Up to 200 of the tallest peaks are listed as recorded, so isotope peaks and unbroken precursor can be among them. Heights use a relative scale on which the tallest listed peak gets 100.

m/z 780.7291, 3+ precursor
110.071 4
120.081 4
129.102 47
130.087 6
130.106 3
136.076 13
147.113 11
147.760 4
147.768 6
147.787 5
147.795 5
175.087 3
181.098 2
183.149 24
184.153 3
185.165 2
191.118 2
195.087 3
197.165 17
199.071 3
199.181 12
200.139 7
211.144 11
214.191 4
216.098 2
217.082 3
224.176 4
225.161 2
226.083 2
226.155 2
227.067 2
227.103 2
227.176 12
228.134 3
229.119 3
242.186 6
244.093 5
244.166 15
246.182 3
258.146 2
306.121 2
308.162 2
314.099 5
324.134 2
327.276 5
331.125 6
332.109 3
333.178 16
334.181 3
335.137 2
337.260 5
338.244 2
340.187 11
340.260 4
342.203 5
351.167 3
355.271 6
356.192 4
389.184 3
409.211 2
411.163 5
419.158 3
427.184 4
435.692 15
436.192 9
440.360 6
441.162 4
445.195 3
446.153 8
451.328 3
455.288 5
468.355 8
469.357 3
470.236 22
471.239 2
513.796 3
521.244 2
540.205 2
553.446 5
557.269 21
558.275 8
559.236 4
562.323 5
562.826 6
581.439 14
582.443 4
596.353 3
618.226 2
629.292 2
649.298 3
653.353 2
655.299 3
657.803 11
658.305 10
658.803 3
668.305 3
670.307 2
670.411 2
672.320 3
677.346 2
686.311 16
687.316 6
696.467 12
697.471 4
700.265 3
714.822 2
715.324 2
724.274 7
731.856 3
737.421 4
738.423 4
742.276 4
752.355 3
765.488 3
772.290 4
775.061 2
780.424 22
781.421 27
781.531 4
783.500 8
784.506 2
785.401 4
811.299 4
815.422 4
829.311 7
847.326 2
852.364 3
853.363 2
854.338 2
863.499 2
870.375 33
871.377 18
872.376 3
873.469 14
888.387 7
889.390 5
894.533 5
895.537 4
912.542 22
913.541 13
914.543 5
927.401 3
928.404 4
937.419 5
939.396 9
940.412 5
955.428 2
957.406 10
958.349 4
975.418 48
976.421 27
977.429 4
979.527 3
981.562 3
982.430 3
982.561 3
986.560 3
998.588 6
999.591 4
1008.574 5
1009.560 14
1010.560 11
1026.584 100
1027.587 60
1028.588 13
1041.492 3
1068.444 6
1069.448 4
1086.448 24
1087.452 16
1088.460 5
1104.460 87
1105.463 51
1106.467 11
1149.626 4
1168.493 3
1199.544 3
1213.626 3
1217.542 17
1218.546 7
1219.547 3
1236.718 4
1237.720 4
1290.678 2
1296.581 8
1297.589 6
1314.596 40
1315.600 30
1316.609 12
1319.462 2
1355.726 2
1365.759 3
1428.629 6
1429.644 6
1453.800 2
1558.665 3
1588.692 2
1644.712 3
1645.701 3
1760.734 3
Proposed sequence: KILLLDSENPIESW[Oxidation]ESHGEK [high]
PTMs: oxidation on W14 | Chemical formula: C103H162N26O36 | Calculated mass: 2339.1645 Da | Share of listed intensity explained: 78% | Residues the ladder does not order: K1-I2, G18-E19
Peak annotations: 147.113 y1+ | 333.178 y3+ | 470.236 y4+ | 557.269 y5+ | 686.311 y6+ | 888.387 y7+ | 975.418 y8+ | 1104.460 y9+ | 1217.542 y10+ | 1314.596 y11+ | 657.803 y11++ | 1428.629 y12+ | 714.822 y12++ | 1644.712 y14+ | 242.186 b2+ | 355.271 b3+ | 468.355 b4+ | 581.439 b5+ | 696.467 b6+ | 783.500 b7+ | 912.542 b8+ | 1026.584 b9+ | 513.796 b9++ | 562.323 b10++ | 1236.718 b11+ | 1365.759 b12+ | 129.102 y1-H2O+ | 130.087 y1-NH3+ | 258.146 y2-H2O+ | 668.305 y6-H2O+ | 870.375 y7-H2O+ | 435.692 y7-H2O++ | 957.406 y8-H2O+ | 1086.448 y9-H2O+ | 1199.544 y10-H2O+ | 1296.581 y11-H2O+ | 928.404 y16-NH3++ | 1041.492 y18-NH3++ | 224.176 b2-H2O+ | 225.161 b2-NH3+ | 337.260 b3-H2O+ | 338.244 b3-NH3+ | 451.328 b4-NH3+ | 765.488 b7-H2O+ | 894.533 b8-H2O+ | 1008.574 b9-H2O+ | 1009.560 b9-NH3+ | 214.191 a2+ | 327.276 a3+ | 440.360 a4+ | 553.446 a5+ | 998.588 a9+ | 775.061 precursor-NH3+++ | 183.149 internal PI-CO | 195.087 internal HG | 199.071 internal SE-H2O | 199.181 internal IL-CO | 211.144 internal PI | 216.098 internal EN-CO | 217.082 internal SE | 226.083 internal EN-H2O | 227.176 internal IL | 229.119 internal LD | 244.093 internal EN | 306.121 internal HGE-H2O | 314.099 internal DSE-H2O | 324.134 internal HGE | 331.125 internal SEN | 332.109 internal DSE | 340.187 internal PIE | 340.260 internal ILL | 342.203 internal LLD | 411.163 internal ESHG | 419.158 internal ESW[Oxidation] | 445.195 internal LDSE | 446.153 internal DSEN | 455.288 internal LLLD | 629.292 internal PIESW[Oxidation] | 110.071 imm H | 130.106 y1-H2O+ iso1 | 184.153 internal PI-CO iso1 | 334.181 y3+ iso1 | 436.192 y7-H2O++ iso1 | 469.357 b4+ iso1 | 471.239 y4+ iso1 | 558.275 y5+ iso1 | 562.826 b10++ iso1 | 582.443 b5+ iso1 | 658.305 y11++ iso1 | 658.803 y11++ iso2 | 687.316 y6+ iso1 | 697.471 b6+ iso1 | 715.324 y12++ iso1 | 784.506 b7+ iso1 | 871.377 y7-H2O+ iso1 | 872.376 y7-H2O+ iso2 | 889.390 y7+ iso1 | 895.537 b8-H2O+ iso1 | 913.541 b8+ iso1 | 914.543 b8+ iso2 | 976.421 y8+ iso1 | 977.429 y8+ iso2 | 999.591 a9+ iso1 | 1010.560 b9-NH3+ iso1 | 1027.587 b9+ iso1 | 1028.588 b9+ iso2 | 1087.452 y9-H2O+ iso1 | 1088.460 y9-H2O+ iso2 | 1105.463 y9+ iso1 | 1106.467 y9+ iso2 | 1218.546 y10+ iso1 | 1219.547 y10+ iso2 | 1237.720 b11+ iso1 | 1297.589 y11-H2O+ iso1 | 1315.600 y11+ iso1 | 1316.609 y11+ iso2 | 1429.644 y12+ iso1 | 1645.701 y14+ iso1

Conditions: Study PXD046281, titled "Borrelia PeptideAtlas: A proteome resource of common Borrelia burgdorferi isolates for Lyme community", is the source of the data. Source organism: Borreliella burgdorferi. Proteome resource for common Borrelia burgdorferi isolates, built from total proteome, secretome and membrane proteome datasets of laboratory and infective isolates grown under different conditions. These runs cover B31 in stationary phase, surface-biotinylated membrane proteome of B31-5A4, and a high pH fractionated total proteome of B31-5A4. Experimental condition: run type: fraction series; strain: B31-5A4; extract: total proteome, high pH reversed-phase fractionation; fraction: fraction 2.